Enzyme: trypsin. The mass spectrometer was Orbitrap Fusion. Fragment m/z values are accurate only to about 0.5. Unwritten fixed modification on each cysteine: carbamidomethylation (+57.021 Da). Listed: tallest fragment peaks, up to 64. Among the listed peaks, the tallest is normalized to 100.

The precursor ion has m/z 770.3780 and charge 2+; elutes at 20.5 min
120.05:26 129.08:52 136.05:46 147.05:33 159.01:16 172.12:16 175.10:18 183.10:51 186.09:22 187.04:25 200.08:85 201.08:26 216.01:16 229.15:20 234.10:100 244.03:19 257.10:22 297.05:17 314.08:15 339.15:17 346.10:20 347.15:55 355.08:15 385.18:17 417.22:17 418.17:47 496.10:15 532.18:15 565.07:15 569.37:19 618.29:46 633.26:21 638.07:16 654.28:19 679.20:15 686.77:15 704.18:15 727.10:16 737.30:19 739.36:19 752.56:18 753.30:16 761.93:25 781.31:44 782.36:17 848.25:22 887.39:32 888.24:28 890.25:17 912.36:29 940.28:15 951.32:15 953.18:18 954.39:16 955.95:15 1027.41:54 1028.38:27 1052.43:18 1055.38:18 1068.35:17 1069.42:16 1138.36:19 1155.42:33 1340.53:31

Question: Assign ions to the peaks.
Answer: y(1)-H2O (129.08) | immonium Y (136.05) | y(1) (147.05) | a(2) (172.12) | b(2) (200.08) | y(2)-H2O (216.01) | a(3) (229.15) | y(2) (234.10) | b(3) (257.10) | y(3) (347.15) | b(4) (385.18) | y(4) (418.17) | b(5)-NH3 (496.10) | y(6) (618.29) | y(7) (781.31) | y(7) isotope (782.36) | y(8) (912.36) | y(9) (1027.41) | y(9) isotope (1028.38) | y(10) (1155.42) | y(12) (1340.53)

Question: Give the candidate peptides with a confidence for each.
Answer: AQGQQDMYSLAISK (confidence 99%)